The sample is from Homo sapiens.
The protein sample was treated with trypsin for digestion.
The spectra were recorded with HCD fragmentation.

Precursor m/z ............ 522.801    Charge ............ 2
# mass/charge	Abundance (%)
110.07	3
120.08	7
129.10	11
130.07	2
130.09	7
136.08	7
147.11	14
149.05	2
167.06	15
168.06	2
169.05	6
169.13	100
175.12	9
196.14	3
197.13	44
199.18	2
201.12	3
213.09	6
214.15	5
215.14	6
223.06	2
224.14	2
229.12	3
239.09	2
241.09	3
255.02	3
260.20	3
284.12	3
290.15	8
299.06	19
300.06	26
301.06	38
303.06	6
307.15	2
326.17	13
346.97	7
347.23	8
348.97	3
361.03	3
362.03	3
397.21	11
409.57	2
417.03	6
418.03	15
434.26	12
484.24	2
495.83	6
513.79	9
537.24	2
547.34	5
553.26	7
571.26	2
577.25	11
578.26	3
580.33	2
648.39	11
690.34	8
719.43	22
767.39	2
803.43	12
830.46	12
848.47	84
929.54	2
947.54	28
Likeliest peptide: PVQ[Deamidated]ATLSSLK (99%)
PTMs: deamidation on Q3
Protein match: RCC1 and BTB domain-containing protein 2 (RCBTB2, O95199)
Organism: Homo sapiens
Measured neutral mass: 1043.587 Da
Stretches of unproven order: none
Annotation:
147.11: y1+
260.20: y2+
347.23: y3+
434.26: y4+
547.34: y5+
648.39: y6+
719.43: y7+
848.47: y8+
947.54: y9+
197.13: b2+
326.17: b3+
397.21: b4+
129.10: y1-H2O+
130.09: y1-NH3+
830.46: y8-H2O+
929.54: y9-H2O+
767.39: b8-H2O+
169.13: a2+
201.12: internal-LS
215.14: internal-TL
229.12: internal-VQ[Deamidated]